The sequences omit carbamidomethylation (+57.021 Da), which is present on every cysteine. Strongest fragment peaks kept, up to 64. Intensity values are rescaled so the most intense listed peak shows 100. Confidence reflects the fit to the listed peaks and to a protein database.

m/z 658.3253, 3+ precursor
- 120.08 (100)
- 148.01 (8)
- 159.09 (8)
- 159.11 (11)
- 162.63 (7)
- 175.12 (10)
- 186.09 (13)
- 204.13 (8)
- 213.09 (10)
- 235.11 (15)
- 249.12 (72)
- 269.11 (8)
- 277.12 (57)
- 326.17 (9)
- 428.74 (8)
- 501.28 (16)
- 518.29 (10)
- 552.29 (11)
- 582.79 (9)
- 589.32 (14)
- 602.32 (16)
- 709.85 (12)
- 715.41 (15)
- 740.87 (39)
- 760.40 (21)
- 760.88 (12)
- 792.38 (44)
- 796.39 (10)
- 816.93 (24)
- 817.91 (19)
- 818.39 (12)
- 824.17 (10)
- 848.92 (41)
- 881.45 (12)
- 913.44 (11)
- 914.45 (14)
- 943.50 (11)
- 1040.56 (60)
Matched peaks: 175.12 y1 +R | 501.28 y4 +PQT | 602.32 y5 +T | 715.41 y6 +I | 1040.56 y9 +PDI | 589.32 y10++ +H | 792.38 y13++ +MQM(ox) | 848.92 y14++ +I | 913.44 y15++ +E | 277.12 b2 +FE | 249.12 a2 | 213.09 internal PD | 326.17 internal PDI | 120.08 imm. F
ID: FEIMQM(ox)HPDIITPQTR 0.50; else FEIM(ox)QMHPDIITPQTR 0.45
The peaks do not settle the modification site.
Measured neutral mass: 1971.954 Da

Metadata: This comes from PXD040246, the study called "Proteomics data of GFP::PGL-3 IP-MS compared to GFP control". The sample is from Caenorhabditis elegans. Sample conditions: material: embryos; treatment: heat stress (26 °C); extract: GFP-Trap immunoprecipitation. Proteins were digested with trypsin. The spectra come from Orbitrap Exploris 480, and fragmentation was by HCD.